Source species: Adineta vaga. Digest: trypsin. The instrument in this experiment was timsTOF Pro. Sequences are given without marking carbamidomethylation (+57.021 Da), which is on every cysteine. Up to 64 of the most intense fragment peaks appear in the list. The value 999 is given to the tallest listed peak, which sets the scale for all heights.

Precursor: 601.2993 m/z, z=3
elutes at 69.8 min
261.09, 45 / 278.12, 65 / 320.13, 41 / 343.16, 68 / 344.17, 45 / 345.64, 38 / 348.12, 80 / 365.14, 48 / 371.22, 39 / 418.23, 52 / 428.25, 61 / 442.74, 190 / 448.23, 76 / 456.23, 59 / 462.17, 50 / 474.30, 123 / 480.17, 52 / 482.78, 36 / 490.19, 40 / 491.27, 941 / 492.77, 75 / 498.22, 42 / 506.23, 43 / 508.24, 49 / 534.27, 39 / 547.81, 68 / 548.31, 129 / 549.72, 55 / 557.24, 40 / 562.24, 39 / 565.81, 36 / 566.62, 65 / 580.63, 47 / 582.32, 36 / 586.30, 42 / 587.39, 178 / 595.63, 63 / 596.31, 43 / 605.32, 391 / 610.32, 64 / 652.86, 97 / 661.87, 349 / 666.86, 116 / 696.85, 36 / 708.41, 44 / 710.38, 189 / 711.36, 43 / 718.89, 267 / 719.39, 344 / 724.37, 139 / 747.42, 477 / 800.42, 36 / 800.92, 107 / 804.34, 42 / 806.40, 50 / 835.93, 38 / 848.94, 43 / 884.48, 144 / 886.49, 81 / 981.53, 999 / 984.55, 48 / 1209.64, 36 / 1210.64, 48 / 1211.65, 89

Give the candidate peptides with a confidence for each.
DSYNIDIPHCISVLR (near certain)

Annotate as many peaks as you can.
278.12 → internal YN
348.12 → b3-H2O
365.14 → internal SYN
442.74 → y7²⁺
462.17 → b4-H2O
474.30 → y4
480.17 → b4
491.27 → y8²⁺
498.22 → internal HCIS
506.23 → internal YNID
508.24 → internal IPHC
547.81 → y9²⁺
587.39 → y5
595.63 → p-NH3³⁺
596.31 → y10-H2O²⁺
605.32 → y10²⁺
652.86 → y11-H2O²⁺
661.87 → y11²⁺
710.38 → y12-NH3²⁺
718.89 → y12²⁺
719.39 → y12²⁺ M+1
747.42 → y6
800.42 → y13²⁺
804.34 → b7-NH3
884.48 → y7
981.53 → y8
1209.64 → y10
1210.64 → y10 M+1

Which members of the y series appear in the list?
y4, y5, y6, y7, y8, y9, y10, y11, y12 and y13.

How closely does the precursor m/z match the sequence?
Calc. m/z 601.3016, error -3.8 ppm.

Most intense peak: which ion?
It is y8 at m/z 981.53: the last 8 residues (PHCISVLR), charge 1+.